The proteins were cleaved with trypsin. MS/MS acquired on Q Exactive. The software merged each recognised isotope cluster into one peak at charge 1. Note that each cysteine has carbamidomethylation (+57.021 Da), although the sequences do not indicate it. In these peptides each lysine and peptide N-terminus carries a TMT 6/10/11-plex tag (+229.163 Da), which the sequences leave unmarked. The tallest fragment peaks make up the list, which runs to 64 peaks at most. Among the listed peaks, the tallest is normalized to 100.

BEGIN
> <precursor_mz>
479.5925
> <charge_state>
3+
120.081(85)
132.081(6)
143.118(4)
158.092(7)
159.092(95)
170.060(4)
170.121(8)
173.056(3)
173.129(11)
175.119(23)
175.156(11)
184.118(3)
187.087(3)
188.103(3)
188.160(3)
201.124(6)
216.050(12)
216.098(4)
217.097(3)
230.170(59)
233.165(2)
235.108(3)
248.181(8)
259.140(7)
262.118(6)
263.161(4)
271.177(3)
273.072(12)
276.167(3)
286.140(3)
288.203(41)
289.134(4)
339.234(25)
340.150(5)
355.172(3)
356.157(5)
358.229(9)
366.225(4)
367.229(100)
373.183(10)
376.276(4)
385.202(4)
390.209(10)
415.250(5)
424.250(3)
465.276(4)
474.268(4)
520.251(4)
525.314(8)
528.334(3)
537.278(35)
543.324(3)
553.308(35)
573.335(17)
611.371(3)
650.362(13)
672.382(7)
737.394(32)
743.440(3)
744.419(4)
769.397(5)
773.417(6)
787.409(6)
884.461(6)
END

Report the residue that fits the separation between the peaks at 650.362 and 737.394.
The step is 87.032; serine (S) has residue mass 87.032 and matches it.

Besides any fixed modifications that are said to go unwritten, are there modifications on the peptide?
No, none to report.

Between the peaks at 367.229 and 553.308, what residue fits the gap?
The step is 186.079; tryptophan (W) has residue mass 186.079 and matches it.

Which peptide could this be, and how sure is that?
HWFSLFNTR, high

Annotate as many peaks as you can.
y1+ at 175.119; y2+ at 276.167; y3+ at 390.209; y4+ at 537.278; y5+ at 650.362; y6+ at 737.394; y7+ at 884.461; b1+ at 367.229; b1++ at 184.118; b2+ at 553.308; b4+ at 787.409; y1-NH3+ at 158.092; y2-NH3+ at 259.140; y3-NH3+ at 373.183; y4-NH3+ at 520.251; b4-H2O+ at 769.397; b4-H2O++ at 385.202; a1+ at 339.234; a2+ at 525.314; a3+ at 672.382; int SL-CO at 173.129; int NT-CO at 188.103; int SL at 201.124; int NT at 216.098; int FS-H2O at 217.097; int FS at 235.108; int FN at 262.118; F immonium at 120.081; W immonium at 159.092; tag ion at 230.170

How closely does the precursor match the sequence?
The calculated value is m/z 479.5927, and the resulting error is -0.5 ppm.

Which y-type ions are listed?
y1, y2, y3, y4, y5, y6 and y7.

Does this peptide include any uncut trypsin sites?
It has none.

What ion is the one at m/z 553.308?
The ion b2+ accounts for m/z 553.308: the first 2 residues (HW), charge 1+.